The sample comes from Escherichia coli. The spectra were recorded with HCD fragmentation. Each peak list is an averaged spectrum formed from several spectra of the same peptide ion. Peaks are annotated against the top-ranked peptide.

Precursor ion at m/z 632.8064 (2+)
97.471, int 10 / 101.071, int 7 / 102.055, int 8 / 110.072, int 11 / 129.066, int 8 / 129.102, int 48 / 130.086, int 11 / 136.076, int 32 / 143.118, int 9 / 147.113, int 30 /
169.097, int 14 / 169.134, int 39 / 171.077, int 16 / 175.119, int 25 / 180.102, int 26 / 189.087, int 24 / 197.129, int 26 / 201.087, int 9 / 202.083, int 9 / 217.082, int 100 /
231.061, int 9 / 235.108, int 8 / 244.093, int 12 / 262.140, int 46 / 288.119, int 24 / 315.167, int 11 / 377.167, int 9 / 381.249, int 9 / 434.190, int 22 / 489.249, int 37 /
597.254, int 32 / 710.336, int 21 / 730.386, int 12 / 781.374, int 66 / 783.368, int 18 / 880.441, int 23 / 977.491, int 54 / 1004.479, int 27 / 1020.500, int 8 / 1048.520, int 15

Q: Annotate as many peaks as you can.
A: y1 +K 147.113; y2 +D 262.140; y3 +N[Deamidated] 377.167; y4 +G 434.190; y5 +Y 597.254; y6 +L 710.336; y7 +A 781.374; y8 +V 880.441; y9 +P 977.491; y9^2 489.249; y10 +A 1048.520; b2 +TD 217.082; b3 +A 288.119; y1-H2O 129.102; y1-NH3 130.086; a2 189.087; int AP 169.097; int PV-CO 169.134; int PV 197.129; int N[Deamidated]D 231.061; int PVAL 381.249; immonium Y 136.076

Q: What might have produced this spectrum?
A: TDAPVALYGN[Deamidated]DK (prob. 0.99)

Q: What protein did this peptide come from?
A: Thiosulfate sulfurtransferase YnjE (ynjE, P78067), residues 95 to 106.